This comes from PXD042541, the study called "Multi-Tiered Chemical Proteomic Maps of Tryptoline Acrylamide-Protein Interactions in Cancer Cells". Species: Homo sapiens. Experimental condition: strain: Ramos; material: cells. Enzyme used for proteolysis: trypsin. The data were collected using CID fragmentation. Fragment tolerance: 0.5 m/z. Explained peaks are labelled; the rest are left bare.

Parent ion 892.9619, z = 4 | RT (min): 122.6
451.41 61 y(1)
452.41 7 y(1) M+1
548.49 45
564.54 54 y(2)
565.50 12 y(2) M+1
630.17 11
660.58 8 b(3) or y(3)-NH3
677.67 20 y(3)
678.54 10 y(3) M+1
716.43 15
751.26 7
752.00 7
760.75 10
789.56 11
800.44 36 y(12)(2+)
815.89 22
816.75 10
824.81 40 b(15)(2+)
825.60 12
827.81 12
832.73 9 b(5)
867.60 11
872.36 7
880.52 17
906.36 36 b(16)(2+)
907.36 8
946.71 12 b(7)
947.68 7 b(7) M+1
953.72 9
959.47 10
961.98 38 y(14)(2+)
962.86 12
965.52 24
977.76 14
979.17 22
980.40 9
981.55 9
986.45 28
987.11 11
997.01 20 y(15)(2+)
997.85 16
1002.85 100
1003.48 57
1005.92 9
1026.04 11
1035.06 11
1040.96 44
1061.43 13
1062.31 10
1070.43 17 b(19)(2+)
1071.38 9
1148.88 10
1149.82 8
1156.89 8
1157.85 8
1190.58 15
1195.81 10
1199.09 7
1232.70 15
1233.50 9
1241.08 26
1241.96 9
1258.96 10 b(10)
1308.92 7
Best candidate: [TMTpro]-LLEGDGGPNTGGM[Oxidation]GAYC[Carbamidomethyl]PAPQVSNDLLLK[TMTpro], probability 99%
Modified residues: a TMTpro tag on the N-terminus, oxidation on M13, carbamidomethylation on C17 and a TMTpro tag on K29
Calculated monoisotopic mass: 3567.8199 Da
Share of listed intensity explained: 34%
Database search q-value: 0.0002
Source protein: Trifunctional purine biosynthetic protein adenosine-3 (GART, P22102)
Organism: Homo sapiens
Order not fixed by the main ion series: L1-D5, P8-T10, G11-G14, P18-A19, P20-L26